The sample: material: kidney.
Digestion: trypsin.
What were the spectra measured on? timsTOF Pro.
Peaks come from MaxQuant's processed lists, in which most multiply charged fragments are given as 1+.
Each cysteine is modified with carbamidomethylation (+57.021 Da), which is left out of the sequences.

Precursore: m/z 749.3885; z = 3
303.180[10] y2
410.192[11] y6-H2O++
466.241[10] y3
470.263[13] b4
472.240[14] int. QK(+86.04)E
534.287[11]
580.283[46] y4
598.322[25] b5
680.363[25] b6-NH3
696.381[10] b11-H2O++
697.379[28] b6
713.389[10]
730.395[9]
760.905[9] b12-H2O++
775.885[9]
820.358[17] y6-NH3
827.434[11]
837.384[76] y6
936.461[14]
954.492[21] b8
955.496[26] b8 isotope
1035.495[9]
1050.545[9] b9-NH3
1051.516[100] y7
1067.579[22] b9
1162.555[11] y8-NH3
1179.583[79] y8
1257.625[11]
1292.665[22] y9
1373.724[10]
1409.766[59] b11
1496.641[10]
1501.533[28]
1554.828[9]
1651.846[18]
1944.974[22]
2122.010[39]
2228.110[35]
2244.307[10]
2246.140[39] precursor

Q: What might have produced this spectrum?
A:
1. QLVEQVEQIQK(+86.04)EQNYQR (prob. 0.90)

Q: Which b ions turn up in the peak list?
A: b4, b5, b6, b8, b9 and b11.

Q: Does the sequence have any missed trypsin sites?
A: No missed cleavages.

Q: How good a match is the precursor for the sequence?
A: Calculated m/z 749.3852 implies an error of +4.4 ppm.